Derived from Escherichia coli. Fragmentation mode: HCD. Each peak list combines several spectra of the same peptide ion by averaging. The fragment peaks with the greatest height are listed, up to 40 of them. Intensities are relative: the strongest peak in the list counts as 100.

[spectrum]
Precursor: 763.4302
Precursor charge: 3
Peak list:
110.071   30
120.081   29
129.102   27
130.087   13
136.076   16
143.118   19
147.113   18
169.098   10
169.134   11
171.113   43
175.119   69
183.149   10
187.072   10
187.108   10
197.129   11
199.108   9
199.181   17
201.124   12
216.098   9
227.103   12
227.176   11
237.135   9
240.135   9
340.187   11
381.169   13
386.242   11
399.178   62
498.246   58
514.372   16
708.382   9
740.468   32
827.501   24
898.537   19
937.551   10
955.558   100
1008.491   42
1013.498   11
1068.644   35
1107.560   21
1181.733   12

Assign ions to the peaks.
y1 +R (175.12); y4 +LLL (514.37); y6 +PE (740.47); y7 +S (827.50); y8 +A (898.54); y9 +G (955.56); y10 +L (1068.64); y11 +L (1181.73); b3 +NFH (399.18); b4 +V (498.25); b6 +PL (708.38); b10 (1008.49); b11 +V (1107.56); y9-H2O (937.55); b3-H2O (381.17); int LG-CO (143.12); int VP-CO (169.13); int LG (171.11); int AD (187.07); int VP (197.13); int PE-CO (199.11); int LL-CO (199.18); int GAS (216.10); int PE (227.10); int LL (227.18); int HV (237.14); int PEL (340.19); imm H (110.07); imm F (120.08)

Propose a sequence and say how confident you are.
NFHVPLADGGVLLGASPELLLR, confident, 99%

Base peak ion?
The ion observed at m/z 955.558 is y9. It represents the last 9 residues (GASPELLLR), charge 1+.